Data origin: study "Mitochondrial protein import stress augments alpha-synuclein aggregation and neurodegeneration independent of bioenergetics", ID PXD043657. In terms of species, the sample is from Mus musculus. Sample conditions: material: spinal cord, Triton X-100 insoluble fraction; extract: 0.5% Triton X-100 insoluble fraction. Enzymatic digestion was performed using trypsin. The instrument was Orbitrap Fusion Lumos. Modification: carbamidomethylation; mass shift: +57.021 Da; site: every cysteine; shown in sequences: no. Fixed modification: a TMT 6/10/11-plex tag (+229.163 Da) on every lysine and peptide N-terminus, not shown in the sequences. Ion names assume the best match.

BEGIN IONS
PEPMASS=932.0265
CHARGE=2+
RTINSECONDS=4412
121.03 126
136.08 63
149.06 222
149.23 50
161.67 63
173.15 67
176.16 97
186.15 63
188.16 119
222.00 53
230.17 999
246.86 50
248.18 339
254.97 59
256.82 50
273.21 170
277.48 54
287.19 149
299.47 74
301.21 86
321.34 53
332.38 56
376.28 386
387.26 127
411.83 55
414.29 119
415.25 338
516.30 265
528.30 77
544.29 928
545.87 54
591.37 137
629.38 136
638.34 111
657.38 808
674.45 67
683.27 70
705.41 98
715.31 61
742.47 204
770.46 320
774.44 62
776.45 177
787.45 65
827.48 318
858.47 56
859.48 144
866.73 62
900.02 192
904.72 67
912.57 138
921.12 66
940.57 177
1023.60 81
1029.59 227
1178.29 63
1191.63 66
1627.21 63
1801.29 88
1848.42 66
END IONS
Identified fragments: 230.17 = intact tag, 544.29 = b3, 657.38 = b4, 376.28 = y1, 415.25 = b2, 770.46 = b5, 827.48 = b6, 516.30 = a3, 1029.59 = y8-CH4SO, 742.47 = a5, 900.02 = parent-CH4SO²⁺, 776.45 = y5, 940.57 = b7, 287.19 = b1, 859.48 = y6-CH4SO, 912.57 = a7, 591.37 = y3, 629.38 = a4, 387.26 = a2, 705.41 = y4, 1023.60 = b8-CH4SO
Best match: GQELIGLM[Oxidation]ANSQK
Match probability: 0.99
Modifications: oxidation on M8; Mass error: +2.5 ppm; Matched intensity: 66%; Backbone bonds with an ion: 11 of 12; Protein: Synaptosomal-associated protein 47 (Snap47, Q8R570); Location: 119-131; Protein's organism: Mus musculus; Precursor neutral mass: 1862.038 Da